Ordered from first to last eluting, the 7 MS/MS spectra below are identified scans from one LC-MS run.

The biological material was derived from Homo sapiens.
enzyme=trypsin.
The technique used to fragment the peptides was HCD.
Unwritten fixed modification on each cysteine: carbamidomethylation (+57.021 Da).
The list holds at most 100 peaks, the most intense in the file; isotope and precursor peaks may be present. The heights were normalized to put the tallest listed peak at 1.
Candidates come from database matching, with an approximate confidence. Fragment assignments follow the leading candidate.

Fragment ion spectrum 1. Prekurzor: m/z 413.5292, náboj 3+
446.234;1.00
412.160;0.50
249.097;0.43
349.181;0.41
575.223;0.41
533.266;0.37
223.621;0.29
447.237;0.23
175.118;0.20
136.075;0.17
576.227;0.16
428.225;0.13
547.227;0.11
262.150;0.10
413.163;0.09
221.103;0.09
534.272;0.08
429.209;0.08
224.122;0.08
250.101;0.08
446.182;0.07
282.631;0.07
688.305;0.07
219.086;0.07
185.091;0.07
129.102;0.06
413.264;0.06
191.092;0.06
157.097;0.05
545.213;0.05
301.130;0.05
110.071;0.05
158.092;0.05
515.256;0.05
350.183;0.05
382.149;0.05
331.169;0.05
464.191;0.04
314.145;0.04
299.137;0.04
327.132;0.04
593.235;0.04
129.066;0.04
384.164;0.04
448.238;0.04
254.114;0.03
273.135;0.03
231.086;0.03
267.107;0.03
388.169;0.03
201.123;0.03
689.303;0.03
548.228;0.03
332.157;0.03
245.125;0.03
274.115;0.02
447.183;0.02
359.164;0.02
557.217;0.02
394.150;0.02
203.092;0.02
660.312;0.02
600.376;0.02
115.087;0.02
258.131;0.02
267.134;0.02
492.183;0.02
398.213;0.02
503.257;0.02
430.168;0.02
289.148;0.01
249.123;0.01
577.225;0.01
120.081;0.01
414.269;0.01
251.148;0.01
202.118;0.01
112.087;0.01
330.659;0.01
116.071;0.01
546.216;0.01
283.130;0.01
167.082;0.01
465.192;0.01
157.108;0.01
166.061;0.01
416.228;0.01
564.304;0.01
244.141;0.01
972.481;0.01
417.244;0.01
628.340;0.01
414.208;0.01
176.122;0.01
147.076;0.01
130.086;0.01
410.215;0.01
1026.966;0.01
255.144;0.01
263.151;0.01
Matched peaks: 175.118 = y1 +R; 262.150 = y2 +S; 349.181 = y3 +S; 446.234 = y4 +P; 223.621 = y4++; 533.266 = y5 +S; 267.134 = y5++; 972.481 = y8 +YYI; 267.107 = b2 +(ac)-SH; 430.168 = b3 +Y; 593.235 = b4 +Y; 157.108 = y1-H2O; 158.092 = y1-NH3; 244.141 = y2-H2O; 245.125 = y2-NH3; 331.169 = y3-H2O; 332.157 = y3-NH3; 428.225 = y4-H2O; 429.209 = y4-NH3; 515.256 = y5-H2O; 258.131 = y5-H2O++; 628.340 = y6-H2O; 249.097 = b2-H2O; 575.223 = b4-H2O; 688.305 = b5-H2O; 388.169 = b6-H2O++; 157.097 = int SP-CO; 167.082 = int SP-H2O; 185.091 = int SP; 201.123 = int IS; 273.135 = int HY-CO; 299.137 = int YY-CO; 301.130 = int HY; 327.132 = int YY; 464.191 = int HYY; 110.071 = imm. H; 112.087 = imm. R-NH3; 136.075 = imm. Y; 176.122 = y1 isotope; 224.122 = y4++ isotope; 250.101 = b2-H2O isotope; 263.151 = y2 isotope; 350.183 = y3 isotope; 447.237 = y4 isotope; 448.238 = y4 2nd isotope; 465.192 = int HYY isotope; 534.272 = y5 isotope; 576.227 = b4-H2O isotope; 577.225 = b4-H2O 2nd isotope; 689.303 = b5-H2O isotope
Leading candidate: (ac)-SHYYISPSSR
ID confidence: almost certain
Monoisotopic mass: 1237.5728 Da

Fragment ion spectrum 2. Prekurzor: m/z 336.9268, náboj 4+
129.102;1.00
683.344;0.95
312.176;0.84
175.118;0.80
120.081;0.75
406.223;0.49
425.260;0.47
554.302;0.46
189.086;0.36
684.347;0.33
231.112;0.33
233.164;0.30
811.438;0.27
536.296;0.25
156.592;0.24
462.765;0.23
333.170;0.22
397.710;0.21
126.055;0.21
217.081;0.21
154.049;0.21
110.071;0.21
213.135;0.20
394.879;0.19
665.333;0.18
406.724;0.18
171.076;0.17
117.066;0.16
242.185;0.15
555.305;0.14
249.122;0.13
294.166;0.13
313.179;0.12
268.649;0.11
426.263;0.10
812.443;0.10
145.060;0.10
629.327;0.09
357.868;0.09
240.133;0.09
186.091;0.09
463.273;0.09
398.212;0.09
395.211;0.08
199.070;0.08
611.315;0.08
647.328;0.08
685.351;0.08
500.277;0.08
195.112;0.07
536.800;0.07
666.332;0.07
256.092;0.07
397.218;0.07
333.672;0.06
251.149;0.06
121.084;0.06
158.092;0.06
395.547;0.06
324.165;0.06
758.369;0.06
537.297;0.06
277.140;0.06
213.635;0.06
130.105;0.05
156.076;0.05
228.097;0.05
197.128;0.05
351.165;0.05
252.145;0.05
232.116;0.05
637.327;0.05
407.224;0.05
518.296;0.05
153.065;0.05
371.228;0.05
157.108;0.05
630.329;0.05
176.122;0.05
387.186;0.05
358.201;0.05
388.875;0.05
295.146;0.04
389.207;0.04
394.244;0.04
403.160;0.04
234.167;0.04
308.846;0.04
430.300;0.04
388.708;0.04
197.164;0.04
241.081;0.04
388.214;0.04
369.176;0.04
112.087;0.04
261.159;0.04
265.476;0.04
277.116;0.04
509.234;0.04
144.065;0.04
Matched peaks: 175.118 = y1 +R; 312.176 = y2 +H; 156.592 = y2++; 425.260 = y3 +L; 213.135 = y3++; 554.302 = y4 +E; 683.344 = y5 +E; 811.438 = y6 +K; 406.223 = y6++; 462.765 = y7++ +L; 308.846 = y7+++; 536.296 = y8++ +F; 357.868 = y8+++; 145.060 = b2 +GS; 157.108 = y1-H2O; 158.092 = y1-NH3; 294.166 = y2-H2O; 295.146 = y2-NH3; 268.649 = y4-H2O++; 665.333 = y5-H2O; 333.170 = y5-H2O++; 397.218 = y6-H2O++; 397.710 = y6-NH3++; 256.092 = b3-H2O; 403.160 = b4-H2O; 117.066 = a2; 189.086 = int SE-CO; 199.070 = int SE-H2O; 217.081 = int SE; 233.164 = int FL-CO; 242.185 = int LK; 249.122 = int EF-CO; 251.149 = int LH; 261.159 = int FL; 277.116 = int EF; 369.176 = int KEE-H2O; 371.228 = int LKE; 387.186 = int KEE; 509.234 = int EELH; 518.296 = int EFLK; 110.071 = imm. H; 112.087 = imm. R-NH3; 120.081 = imm. F; 121.084 = imm. F isotope; 176.122 = y1 isotope; 213.635 = y3++ isotope; 234.167 = int FL-CO isotope; 313.179 = y2 isotope; 333.672 = y5-H2O++ isotope; 358.201 = y8+++ isotope; 398.212 = y6-NH3++ isotope; 406.724 = y6++ isotope; 407.224 = y6++ 2nd isotope; 426.263 = y3 isotope; 536.800 = y8++ isotope; 537.297 = y8++ 2nd isotope; 555.305 = y4 isotope; 666.332 = y5-H2O isotope; 684.347 = y5 isotope; 685.351 = y5 2nd isotope; 812.443 = y6 isotope
Leading candidate: GSEFLKEELHR
ID confidence: almost certain
Monoisotopic mass: 1343.6834 Da

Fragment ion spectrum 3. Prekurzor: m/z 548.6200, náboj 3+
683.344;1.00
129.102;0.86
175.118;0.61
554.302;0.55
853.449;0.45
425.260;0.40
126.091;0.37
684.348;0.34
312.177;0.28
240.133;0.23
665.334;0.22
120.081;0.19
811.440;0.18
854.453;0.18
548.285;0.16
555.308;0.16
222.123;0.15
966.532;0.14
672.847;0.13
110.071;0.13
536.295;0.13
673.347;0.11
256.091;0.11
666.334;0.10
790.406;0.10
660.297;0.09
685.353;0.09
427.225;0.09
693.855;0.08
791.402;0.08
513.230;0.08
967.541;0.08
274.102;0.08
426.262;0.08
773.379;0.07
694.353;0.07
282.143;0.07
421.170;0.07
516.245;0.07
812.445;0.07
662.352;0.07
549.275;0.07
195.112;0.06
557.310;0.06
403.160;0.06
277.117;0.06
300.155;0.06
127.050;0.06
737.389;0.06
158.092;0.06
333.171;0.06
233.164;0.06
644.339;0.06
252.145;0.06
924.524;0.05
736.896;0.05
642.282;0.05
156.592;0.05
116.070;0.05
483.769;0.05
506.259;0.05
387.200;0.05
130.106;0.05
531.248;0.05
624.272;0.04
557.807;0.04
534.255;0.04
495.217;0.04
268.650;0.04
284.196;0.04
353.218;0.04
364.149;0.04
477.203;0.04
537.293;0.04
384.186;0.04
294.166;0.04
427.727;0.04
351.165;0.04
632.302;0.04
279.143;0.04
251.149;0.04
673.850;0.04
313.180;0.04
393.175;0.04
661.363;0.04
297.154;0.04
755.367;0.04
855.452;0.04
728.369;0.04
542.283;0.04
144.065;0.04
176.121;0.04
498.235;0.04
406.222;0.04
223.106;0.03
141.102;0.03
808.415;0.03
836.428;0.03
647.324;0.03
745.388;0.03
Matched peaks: 175.118 = y1 +R; 312.177 = y2 +H; 156.592 = y2++; 425.260 = y3 +L; 554.302 = y4 +E; 683.344 = y5 +E; 853.449 = y6 +K(ac); 427.225 = y6++; 966.532 = y7 +L; 483.769 = y7++; 557.310 = y8++ +F; 665.334 = y10++ +SE; 693.855 = y11++ +G; 158.092 = y1-NH3; 294.166 = y2-H2O; 536.295 = y4-H2O; 268.650 = y4-H2O++; 333.171 = y5-H2O++; 836.428 = y6-NH3; 240.133 = b2-H2O; 297.154 = b3-H2O; 384.186 = b4-H2O; 513.230 = b5-H2O; 660.297 = b6-H2O; 773.379 = b7-H2O; 251.149 = int LH; 256.091 = int GSE-H2O; 274.102 = int GSE; 277.117 = int EF; 282.143 = int K(ac)E-H2O; 284.196 = int LK(ac); 300.155 = int K(ac)E; 364.149 = int SEF; 421.170 = int GSEF; 542.283 = int LK(ac)EE; 110.071 = imm. H; 120.081 = imm. F; 126.091 = imm. K(ac)-NH3; 176.121 = y1 isotope; 313.180 = y2 isotope; 426.262 = y3 isotope; 427.727 = y6++ isotope; 555.308 = y4 isotope; 557.807 = y8++ isotope; 684.348 = y5 isotope; 685.353 = y5 2nd isotope; 694.353 = y11++ isotope; 854.453 = y6 isotope; 855.452 = y6 2nd isotope; 967.541 = y7 isotope
Leading candidate: EKGSEFLK(ac)EELHR
ID confidence: highly likely
Monoisotopic mass: 1642.8315 Da

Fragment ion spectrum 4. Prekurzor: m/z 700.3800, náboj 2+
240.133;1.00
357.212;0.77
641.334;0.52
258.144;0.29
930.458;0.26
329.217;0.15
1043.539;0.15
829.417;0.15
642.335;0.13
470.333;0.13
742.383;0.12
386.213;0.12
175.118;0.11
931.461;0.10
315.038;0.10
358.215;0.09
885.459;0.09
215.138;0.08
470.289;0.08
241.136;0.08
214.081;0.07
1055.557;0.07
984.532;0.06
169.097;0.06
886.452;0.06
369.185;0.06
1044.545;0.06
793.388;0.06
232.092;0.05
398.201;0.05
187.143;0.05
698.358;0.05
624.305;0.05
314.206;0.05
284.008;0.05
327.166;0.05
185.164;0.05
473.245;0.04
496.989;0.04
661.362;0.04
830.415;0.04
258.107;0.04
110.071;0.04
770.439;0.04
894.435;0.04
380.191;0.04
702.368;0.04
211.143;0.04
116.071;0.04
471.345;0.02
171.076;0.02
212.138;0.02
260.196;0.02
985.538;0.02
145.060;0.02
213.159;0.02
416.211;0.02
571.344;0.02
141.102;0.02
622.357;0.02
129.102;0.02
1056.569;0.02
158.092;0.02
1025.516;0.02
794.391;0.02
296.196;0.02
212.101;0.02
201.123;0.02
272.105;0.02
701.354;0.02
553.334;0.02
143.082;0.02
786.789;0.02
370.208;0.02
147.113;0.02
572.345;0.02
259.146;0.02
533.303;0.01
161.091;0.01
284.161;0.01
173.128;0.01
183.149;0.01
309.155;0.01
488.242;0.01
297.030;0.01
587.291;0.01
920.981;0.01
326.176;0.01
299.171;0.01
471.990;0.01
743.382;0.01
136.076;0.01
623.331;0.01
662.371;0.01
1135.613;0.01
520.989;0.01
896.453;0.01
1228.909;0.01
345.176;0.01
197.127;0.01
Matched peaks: 175.118 = y1 +R; 386.213 = y3 +PN; 473.245 = y4 +S; 641.334 = y6 +PA; 742.383 = y7 +T; 829.417 = y8 +S; 930.458 = y9 +T; 1043.539 = y10 +I; 145.060 = b1 +(carb)-T; 258.144 = b2 +L; 357.212 = b3 +V; 571.344 = b5 +IT; 158.092 = y1-NH3; 369.185 = y3-NH3; 623.331 = y6-H2O; 624.305 = y6-NH3; 240.133 = b2-H2O; 553.334 = b5-H2O; 329.217 = a3; 141.102 = int PA-CO; 169.097 = int PA; 185.164 = int LV-CO; 187.143 = int IT-CO; 197.127 = int IT-H2O; 212.101 = int PN; 213.159 = int LV; 215.138 = int IT; 296.196 = int VIT-H2O; 314.206 = int VIT; 241.136 = b2-H2O isotope; 259.146 = b2 isotope; 358.215 = b3 isotope; 572.345 = b5 isotope; 642.335 = y6 isotope; 743.382 = y7 isotope; 830.415 = y8 isotope; 931.461 = y9 isotope; 1044.545 = y10 isotope
Leading candidate: (carb)-TLVITSTPASPNR
ID confidence: almost certain
Monoisotopic mass: 1398.7467 Da

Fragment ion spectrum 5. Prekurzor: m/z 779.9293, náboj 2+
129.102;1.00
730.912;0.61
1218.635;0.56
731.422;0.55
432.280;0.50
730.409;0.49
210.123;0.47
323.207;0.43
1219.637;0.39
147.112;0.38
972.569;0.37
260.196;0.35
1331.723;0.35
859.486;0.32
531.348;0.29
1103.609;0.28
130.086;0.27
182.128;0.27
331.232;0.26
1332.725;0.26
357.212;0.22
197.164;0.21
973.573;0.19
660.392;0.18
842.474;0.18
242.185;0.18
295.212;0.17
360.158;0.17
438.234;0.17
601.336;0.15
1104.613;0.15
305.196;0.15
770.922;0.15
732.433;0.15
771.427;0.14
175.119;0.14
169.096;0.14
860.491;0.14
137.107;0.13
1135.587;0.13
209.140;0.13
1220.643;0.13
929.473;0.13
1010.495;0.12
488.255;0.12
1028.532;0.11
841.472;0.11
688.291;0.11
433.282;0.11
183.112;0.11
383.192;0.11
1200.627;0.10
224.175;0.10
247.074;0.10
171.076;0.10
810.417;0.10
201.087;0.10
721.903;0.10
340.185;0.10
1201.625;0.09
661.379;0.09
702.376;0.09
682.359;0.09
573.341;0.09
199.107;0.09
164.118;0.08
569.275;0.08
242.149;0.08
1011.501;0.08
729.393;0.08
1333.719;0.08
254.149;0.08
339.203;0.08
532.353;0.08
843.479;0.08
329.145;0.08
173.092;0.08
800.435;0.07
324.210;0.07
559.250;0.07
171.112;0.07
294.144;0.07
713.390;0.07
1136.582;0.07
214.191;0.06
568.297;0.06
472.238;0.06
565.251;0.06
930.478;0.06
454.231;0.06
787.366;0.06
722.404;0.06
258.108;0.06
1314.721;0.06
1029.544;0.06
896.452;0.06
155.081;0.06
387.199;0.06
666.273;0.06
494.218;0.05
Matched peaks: 147.112 = y1 +K; 260.196 = y2 +L; 331.232 = y3 +A; 432.280 = y4 +T; 531.348 = y5 +V; 660.392 = y6 +E; 731.422 = y7 +A; 859.486 = y8 +Q; 972.569 = y9 +L; 1103.609 = y10 +M; 1218.635 = y11 +D; 1331.723 = y12 +I; 730.409 = y13++ +K; 129.102 = y1-H2O; 130.086 = y1-NH3; 242.185 = y2-H2O; 357.212 = y7-H2O++; 841.472 = y8-H2O; 1200.627 = y11-H2O; 721.903 = y13-NH3++; 210.123 = b2-H2O; 323.207 = b3-H2O; 438.234 = b4-H2O; 569.275 = b5-H2O; 682.359 = b6-H2O; 810.417 = b7-H2O; 1010.495 = b9-H2O; 770.922 = parent-H2O++; 155.081 = int TA-H2O; 173.092 = int TA; 201.087 = int AE; 242.149 = int LQ; 247.074 = int DM; 329.145 = int QAE; 360.158 = int IDM; 488.255 = int KIDM; 324.210 = b3-H2O isotope; 433.282 = y4 isotope; 532.353 = y5 isotope; 722.404 = y13-NH3++ isotope; 730.912 = y13++ isotope; 771.427 = parent-H2O++ isotope; 860.491 = y8 isotope; 973.573 = y9 isotope; 1011.501 = b9-H2O isotope; 1104.613 = y10 isotope; 1201.625 = y11-H2O isotope; 1219.637 = y11 isotope; 1220.643 = y11 2nd isotope; 1332.725 = y12 isotope; 1333.719 = y12 2nd isotope
Leading candidate: (ac)-GKIDMLQAEVTALK
ID confidence: almost certain
Monoisotopic mass: 1557.8436 Da

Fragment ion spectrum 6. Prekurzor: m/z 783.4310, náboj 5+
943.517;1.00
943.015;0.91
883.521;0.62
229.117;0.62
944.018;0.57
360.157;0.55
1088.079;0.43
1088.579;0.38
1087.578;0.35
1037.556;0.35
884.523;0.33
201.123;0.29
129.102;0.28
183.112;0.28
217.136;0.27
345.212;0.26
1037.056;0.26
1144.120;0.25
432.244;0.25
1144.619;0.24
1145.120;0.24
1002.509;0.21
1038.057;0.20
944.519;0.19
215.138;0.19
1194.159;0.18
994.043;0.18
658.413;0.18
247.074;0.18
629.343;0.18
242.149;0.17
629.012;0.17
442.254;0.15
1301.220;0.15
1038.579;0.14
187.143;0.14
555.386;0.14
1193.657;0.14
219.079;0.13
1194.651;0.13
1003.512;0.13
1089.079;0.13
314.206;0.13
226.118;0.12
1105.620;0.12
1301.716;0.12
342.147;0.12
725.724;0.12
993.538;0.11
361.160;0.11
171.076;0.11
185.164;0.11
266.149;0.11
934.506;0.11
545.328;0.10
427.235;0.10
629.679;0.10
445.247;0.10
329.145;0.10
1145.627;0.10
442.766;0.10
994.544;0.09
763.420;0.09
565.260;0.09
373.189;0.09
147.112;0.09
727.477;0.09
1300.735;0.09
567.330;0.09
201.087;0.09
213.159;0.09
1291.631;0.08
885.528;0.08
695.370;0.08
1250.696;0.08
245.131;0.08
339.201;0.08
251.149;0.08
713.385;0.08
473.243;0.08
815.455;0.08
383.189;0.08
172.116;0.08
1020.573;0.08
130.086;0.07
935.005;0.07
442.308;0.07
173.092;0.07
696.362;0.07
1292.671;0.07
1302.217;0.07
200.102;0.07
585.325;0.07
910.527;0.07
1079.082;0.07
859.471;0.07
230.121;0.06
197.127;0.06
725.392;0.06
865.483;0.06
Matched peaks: 147.112 = y1 +K; 345.212 = y3 +PT; 432.244 = y4 +S; 545.328 = y5 +L; 658.413 = y6 +L; 883.521 = y8 +PQ; 1020.573 = y9 +H; 567.330 = y10++ +L; 815.455 = y14++; 943.015 = y17++ +PAS; 629.012 = y17+++; 993.538 = y18++ +T; 1037.056 = y19++ +S; 1087.578 = y20++ +T; 725.392 = y20+++; 1144.120 = y21++ +I; 1193.657 = y22++ +V; 229.117 = b2 +ID; 360.157 = b3 +M; 473.243 = b4 +L; 129.102 = y1-H2O; 130.086 = y1-NH3; 934.506 = y17-NH3++; 342.147 = b3-H2O; 201.123 = a2; 445.247 = a4; 173.092 = int TA; 185.164 = int LV-CO; 187.143 = int TL-CO; 197.127 = int TL-H2O; 200.102 = int QA; 201.087 = int AE; 213.159 = int LV; 215.138 = int TL; 217.136 = int ML-CO; 219.079 = int DM-CO; 226.118 = int PQ; 242.149 = int LQ; 245.131 = int ML; 247.074 = int DM; 251.149 = int LH; 314.206 = int TLV; 329.145 = int QAE; 339.201 = int PQL; 373.189 = int MLQ; 230.121 = b2 isotope; 361.160 = b3 isotope; 629.343 = y17+++ isotope; 629.679 = y17+++ 2nd isotope; 725.724 = y20+++ isotope; 884.523 = y8 isotope; 885.528 = y8 2nd isotope; 935.005 = y17-NH3++ isotope; 943.517 = y17++ isotope; 944.018 = y17++ 2nd isotope; 944.519 = y17++ 3rd isotope; 994.043 = y18++ isotope; 994.544 = y18++ 2nd isotope; 1037.556 = y19++ isotope; 1038.057 = y19++ 2nd isotope; 1088.079 = y20++ isotope; 1088.579 = y20++ 2nd isotope; 1089.079 = y20++ 3rd isotope; 1144.619 = y21++ isotope; 1145.120 = y21++ 2nd isotope; 1145.627 = y21++ 3rd isotope; 1194.159 = y22++ isotope; 1194.651 = y22++ 2nd isotope
Leading candidate: IDMLQAEVTALKTLVITSTPASPNRELHPQLLSPTK
ID confidence: almost certain
Monoisotopic mass: 3912.1394 Da

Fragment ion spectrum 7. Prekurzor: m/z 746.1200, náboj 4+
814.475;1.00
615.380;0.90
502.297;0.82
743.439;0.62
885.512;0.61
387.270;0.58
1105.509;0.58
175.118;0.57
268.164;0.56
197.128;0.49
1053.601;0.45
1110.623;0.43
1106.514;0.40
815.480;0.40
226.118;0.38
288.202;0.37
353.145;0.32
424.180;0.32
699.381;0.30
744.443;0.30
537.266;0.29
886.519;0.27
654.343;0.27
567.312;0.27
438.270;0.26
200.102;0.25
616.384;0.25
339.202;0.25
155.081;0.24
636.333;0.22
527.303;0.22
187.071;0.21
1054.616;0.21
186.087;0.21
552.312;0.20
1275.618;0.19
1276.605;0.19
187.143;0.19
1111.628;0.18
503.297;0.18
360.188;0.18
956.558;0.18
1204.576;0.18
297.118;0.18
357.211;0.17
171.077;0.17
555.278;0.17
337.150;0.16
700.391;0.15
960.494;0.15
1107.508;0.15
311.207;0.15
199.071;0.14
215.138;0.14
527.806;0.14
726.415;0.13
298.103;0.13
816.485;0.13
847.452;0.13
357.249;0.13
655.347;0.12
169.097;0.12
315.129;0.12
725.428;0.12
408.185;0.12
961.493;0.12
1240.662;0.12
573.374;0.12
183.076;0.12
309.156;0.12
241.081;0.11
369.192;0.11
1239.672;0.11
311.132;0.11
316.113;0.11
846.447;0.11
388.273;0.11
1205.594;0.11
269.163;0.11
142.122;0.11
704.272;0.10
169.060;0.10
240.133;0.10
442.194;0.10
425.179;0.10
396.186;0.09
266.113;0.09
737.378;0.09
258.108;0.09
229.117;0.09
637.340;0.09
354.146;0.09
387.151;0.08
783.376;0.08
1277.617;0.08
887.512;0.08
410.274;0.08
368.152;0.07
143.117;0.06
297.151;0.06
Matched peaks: 175.118 = y1 +R; 288.202 = y2 +L; 387.270 = y3 +V; 502.297 = y4 +D; 615.380 = y5 +L; 743.439 = y6 +Q; 814.475 = y7 +A; 885.512 = y8 +A; 956.558 = y9 +A; 1053.601 = y10 +P; 527.303 = y10++; 1110.623 = y11 +G; 1239.672 = y12 +E; 442.194 = b5; 555.278 = b6 +L; 654.343 = b7 +V; 725.428 = y6-H2O; 726.415 = y6-NH3; 1204.576 = y24-H2O++; 199.071 = b2-H2O; 353.145 = b4-H2O; 424.180 = b5-H2O; 537.266 = b6-H2O; 636.333 = b7-H2O; 155.081 = int PG; 169.060 = int GE-H2O; 169.097 = int PA; 186.087 = int QG; 187.071 = int GE; 200.102 = int AQ; 226.118 = int PGA; 229.117 = int VE; 240.133 = int PAA; 258.108 = int QE; 297.118 = int GQE-H2O; 298.103 = int GEE-H2O; 315.129 = int GQE; 316.113 = int GEE; 339.202 = int PGAL; 387.151 = int AGEE; 438.270 = int PGALV; 552.312 = int PAAAQL; 567.312 = int PGALVE; 354.146 = b4-H2O isotope; 388.273 = y3 isotope; 425.179 = b5-H2O isotope; 503.297 = y4 isotope; 527.806 = y10++ isotope; 616.384 = y5 isotope; 637.340 = b7-H2O isotope; 655.347 = b7 isotope; 744.443 = y6 isotope; 815.480 = y7 isotope; 816.485 = y7 2nd isotope; 886.519 = y8 isotope; 1111.628 = y11 isotope
Leading candidate: ESPGALVETSAGEEAQGQEGPAAAQLDVLR isolated at M+1
ID confidence: highly likely
Monoisotopic mass: 2979.4421 Da